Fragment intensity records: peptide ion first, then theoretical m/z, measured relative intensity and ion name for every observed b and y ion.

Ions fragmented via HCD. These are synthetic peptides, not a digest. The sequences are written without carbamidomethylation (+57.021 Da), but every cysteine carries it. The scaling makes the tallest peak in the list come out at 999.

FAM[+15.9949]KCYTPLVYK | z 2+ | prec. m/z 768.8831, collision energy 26
[147.113]=220 y1
[219.113]=130 b2
[310.176]=999 y2
[366.148]=320 b3
[409.245]=240 y3
[459.696]=20 b7^2
[494.243]=160 b4
[508.222]=70 b8^2
[564.764]=160 b9^2
[586.313]=120 y9^2
[614.299]=150 b10^2
[619.381]=559 y5
[654.274]=170 b5
[659.830]=699 y10^2
[695.349]=330 y11^2
[720.429]=260 y6
[817.337]=130 b6
[883.492]=390 y7
[918.385]=280 b7
[1043.523]=909 y8
[1128.522]=180 b9
[1171.618]=350 y9
[1227.590]=509 b10
[1318.653]=50 y10
[1390.653]=60 b11

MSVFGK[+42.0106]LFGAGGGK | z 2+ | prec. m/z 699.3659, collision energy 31
[147.113]=20 y1
[204.134]=50 y2
[219.080]=310 b2
[261.156]=70 y3
[318.148]=170 b3
[318.177]=200 y4
[389.214]=140 y5
[438.751]=50 y9^2
[446.236]=539 y6
[465.217]=30 b4
[467.261]=10 y10^2
[540.795]=180 y11^2
[590.330]=40 y12^2
[593.304]=689 y7
[692.344]=20 b6
[706.388]=639 y8
[805.428]=20 b7
[876.494]=220 y9
[933.515]=999 y10
[1080.584]=819 y11
[1179.652]=110 y12
[1266.684]=90 y13

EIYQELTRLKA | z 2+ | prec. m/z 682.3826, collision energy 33
[218.150]=230 y2
[243.134]=649 b2
[331.234]=70 y3
[406.197]=70 b3
[479.788]=120 y8^2
[487.335]=160 y4
[534.256]=70 b4
[561.319]=539 y9^2
[588.383]=450 y5
[617.861]=60 y10^2
[637.859]=140 b10^2
[663.298]=50 b5
[701.467]=559 y6
[830.509]=999 y7
[958.568]=749 y8
[1121.631]=769 y9
[1146.615]=150 b9